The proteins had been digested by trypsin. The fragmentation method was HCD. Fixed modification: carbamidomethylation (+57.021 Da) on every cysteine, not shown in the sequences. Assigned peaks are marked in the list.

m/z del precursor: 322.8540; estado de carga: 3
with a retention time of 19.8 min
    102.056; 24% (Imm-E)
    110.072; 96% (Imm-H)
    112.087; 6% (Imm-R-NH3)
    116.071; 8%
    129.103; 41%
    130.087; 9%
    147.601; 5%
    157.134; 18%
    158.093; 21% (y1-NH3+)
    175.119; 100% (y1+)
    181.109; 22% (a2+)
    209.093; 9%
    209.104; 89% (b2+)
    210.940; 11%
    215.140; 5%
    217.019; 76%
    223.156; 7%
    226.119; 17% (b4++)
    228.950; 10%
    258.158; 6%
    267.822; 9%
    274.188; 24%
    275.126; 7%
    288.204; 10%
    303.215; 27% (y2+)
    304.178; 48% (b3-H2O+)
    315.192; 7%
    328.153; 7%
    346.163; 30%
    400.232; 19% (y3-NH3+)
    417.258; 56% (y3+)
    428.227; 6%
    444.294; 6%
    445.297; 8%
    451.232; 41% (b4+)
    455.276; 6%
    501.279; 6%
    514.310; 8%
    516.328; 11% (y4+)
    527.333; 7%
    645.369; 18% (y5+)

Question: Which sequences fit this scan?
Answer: HAIEVNKR (confidence 0.99)